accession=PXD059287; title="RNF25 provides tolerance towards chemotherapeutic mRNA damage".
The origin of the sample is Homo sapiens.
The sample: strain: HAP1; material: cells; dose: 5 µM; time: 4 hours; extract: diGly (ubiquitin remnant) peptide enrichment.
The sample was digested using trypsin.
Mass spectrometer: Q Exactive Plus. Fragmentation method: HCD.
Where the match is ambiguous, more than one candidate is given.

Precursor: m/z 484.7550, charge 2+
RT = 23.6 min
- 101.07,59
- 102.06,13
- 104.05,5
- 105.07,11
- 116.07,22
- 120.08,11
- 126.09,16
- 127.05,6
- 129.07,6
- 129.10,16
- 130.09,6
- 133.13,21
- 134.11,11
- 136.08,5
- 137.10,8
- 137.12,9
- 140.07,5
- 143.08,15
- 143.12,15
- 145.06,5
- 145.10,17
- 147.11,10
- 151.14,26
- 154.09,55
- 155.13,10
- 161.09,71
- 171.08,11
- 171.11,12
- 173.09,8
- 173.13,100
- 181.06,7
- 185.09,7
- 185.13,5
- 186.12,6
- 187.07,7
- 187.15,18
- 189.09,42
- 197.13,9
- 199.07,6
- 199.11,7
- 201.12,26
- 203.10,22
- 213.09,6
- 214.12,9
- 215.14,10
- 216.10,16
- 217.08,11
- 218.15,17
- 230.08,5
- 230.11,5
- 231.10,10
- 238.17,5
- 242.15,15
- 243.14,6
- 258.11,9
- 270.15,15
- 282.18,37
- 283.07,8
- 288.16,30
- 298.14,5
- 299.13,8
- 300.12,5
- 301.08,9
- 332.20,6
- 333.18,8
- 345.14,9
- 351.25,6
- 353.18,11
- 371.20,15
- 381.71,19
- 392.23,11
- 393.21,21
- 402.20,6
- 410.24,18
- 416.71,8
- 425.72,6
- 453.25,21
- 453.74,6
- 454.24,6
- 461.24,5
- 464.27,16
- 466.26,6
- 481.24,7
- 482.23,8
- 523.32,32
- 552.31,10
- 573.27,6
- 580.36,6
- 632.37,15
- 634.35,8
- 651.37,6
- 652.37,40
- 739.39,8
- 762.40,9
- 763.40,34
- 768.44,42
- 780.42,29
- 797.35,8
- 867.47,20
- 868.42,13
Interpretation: TSQEIQMK[Label:2H(4)]
Chance of being right: 50%
Could also be: TSQELQMK[Label:2H(4)] - 50%
Fragment matches (top candidate):
161.09 a2
101.07 Imm-Q
189.09 b2
652.37 y5
282.18 y2
763.40 y6-NH3
523.32 y4
780.42 y6
151.14 y1
133.13 y1-H2O
393.21 y3-NH3
867.47 y7
381.71 y6-H2O++
410.24 y3
371.20 QEI internal
102.06 Imm-E
392.23 y3-H2O
171.08 b2-H2O
134.11 y1-NH3
353.18 QEI-H2O internal
345.14 SQE internal
299.13 b3-H2O
634.35 y5-H2O
425.72 y7-NH3++
104.05 Imm-M
300.12 b3-NH3